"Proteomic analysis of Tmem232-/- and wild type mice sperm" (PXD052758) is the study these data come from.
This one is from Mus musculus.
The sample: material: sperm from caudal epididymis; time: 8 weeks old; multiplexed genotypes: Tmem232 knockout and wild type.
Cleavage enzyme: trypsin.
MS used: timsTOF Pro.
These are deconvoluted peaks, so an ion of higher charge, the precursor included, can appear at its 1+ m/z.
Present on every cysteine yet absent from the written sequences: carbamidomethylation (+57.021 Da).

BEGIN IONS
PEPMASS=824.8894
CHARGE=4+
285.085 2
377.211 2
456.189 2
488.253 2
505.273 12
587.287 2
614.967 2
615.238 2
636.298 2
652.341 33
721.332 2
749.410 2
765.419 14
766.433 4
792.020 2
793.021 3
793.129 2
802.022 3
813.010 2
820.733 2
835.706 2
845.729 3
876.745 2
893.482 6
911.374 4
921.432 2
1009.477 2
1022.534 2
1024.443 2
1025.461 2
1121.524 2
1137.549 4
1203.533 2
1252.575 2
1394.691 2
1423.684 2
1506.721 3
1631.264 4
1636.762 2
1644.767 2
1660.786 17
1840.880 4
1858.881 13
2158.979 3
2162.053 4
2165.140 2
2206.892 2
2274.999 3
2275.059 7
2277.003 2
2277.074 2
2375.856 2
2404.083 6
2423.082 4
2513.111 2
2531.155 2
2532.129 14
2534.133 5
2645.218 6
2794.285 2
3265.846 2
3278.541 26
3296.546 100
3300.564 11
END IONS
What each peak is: 377.211 [y3]; 456.189 [b7++]; 488.253 [y4-NH3]; 505.273 [y4]; 615.238 [internal PTWDD]; 652.341 [y5]; 765.419 [y6]; 802.022 [b19+++]; 893.482 [y7]; 911.374 [b7]; 921.432 [b15-NH3++]; 1022.534 [y8]; 1024.443 [b8]; 1137.549 [b9]; 1252.575 [y10]; 1394.691 [b11]; 1506.721 [b12-NH3]; 1636.762 [y13]; 1660.786 [b13]; 1840.880 [b15-H2O]; 1858.881 [b15]; 2274.999 [b18]; 2404.083 [b19]; 2532.129 [b20]; 2645.218 [b21]; 3296.546 [p]
Potential peptides:
1. EHNRVCDLLKEEHPTWDDEQLFQTTR	0.99
Modifications: only the fixed ones; Chemical formula: C141H214N42O48S; Explained intensity: 68%; Protein: Prostaglandin G/H synthase 1 (Ptgs1, P22437); Observed mass: 3295.528 Da